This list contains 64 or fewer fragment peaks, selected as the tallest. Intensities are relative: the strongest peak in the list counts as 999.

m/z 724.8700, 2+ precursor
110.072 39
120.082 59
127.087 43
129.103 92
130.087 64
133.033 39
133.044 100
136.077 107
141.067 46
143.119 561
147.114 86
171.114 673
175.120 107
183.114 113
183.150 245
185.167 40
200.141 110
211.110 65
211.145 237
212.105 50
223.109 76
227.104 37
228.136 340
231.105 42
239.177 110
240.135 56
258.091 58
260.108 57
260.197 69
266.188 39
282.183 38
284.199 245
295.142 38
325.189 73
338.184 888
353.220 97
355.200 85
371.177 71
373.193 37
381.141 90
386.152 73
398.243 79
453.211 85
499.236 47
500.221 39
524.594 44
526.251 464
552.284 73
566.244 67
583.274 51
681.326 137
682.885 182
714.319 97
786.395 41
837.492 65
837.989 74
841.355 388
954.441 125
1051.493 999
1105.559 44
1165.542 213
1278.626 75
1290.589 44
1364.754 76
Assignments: 175.120 -> y1 +R, 338.184 -> y2 +Y, 453.211 -> y3 +D, 552.284 -> y4 +V, 681.326 -> y5 +Q(deam), 841.355 -> y6 +C(cam), 954.441 -> y7 +L, 1051.493 -> y8 +P, 526.251 -> y8^2, 1165.542 -> y9 +N, 583.274 -> y9^2, 1278.626 -> y10 +L, 171.114 -> b2 +AV, 284.199 -> b3 +L, 398.243 -> b4 +N, 266.188 -> b3-H2O, 143.119 -> a2, 183.150 -> int. PL-CO, 200.141 -> int. LN-CO, 211.145 -> int. PL, 212.105 -> int. NP, 228.136 -> int. LN, 325.189 -> int. LNP, 371.177 -> int. PLC(cam), 500.221 -> int. PLC(cam)Q(deam), 714.319 -> int. PLC(cam)Q(deam)VD, 133.044 -> imm C(cam), 136.077 -> imm Y
Call: AVLNPLC(cam)Q(deam)VDYR - almost certain
Modifications: carbamidomethylation on C7 and deamidation on Q8
Elemental formula: C63H101N17O20S
Precursor neutral mass: 1447.725 Da
Order taken from the database: A1-V2

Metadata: This one is from Homo sapiens. The sample: method: Q Exactive, LC-MS/MS. The proteins had been digested by trypsin. Ions fragmented via HCD.